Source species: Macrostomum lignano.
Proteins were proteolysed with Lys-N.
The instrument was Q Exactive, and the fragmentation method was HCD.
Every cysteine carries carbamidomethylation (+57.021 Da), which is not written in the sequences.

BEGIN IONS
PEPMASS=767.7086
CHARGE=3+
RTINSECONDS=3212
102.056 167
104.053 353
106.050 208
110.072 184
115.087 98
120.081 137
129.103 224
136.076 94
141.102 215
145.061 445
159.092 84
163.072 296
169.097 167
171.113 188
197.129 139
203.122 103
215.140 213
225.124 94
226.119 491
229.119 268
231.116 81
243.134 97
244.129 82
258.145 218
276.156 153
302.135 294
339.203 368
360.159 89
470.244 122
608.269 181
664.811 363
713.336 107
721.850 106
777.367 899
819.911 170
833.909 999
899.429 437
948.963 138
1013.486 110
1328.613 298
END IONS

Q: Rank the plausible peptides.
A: KDGSGFIDEHELPQLMVEIGS
P(correct): 99%
Also possible: none in contention

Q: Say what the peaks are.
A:
- b15++, 833.909
- b14++, 777.367
- b2-H2O, 226.119
- y2-H2O, 145.061
- b16++, 899.429
- internal LPQ, 339.203
- b12++, 664.811
- imm M, 104.053
- b12, 1328.613
- y2, 163.072
- internal ID, 229.119
- y3-H2O, 258.145
- internal EL-CO, 215.140
- y1, 106.050
- internal IG, 171.113
- imm H, 110.072
- b11++, 608.269
- imm E, 102.056
- y3, 276.156
- b17++, 948.963
- imm F, 120.081
- internal PQLM, 470.244
- b18++, 1013.486
- b13++, 713.336
- internal MV-CO, 203.122
- internal EL, 243.134
- internal EL-H2O, 225.124
- internal MVE, 360.159
- b2, 244.129
- internal MV, 231.116

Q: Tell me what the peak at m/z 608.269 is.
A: mz=608.269; ion=b11++; description=the first 11 residues (KDGSGFIDEHE), charge 2+

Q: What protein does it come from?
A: Calmodulin (A0A1I8J5Z2), residues 87 to 107; it is shared, with other genes numbering 1.

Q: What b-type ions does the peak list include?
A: b2, b11, b12, b13, b14, b15, b16, b17 and b18.

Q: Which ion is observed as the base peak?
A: m/z: 833.909 | Ion: b15++ | Description: the first 15 residues (KDGSGFIDEHELPQL), charge 2+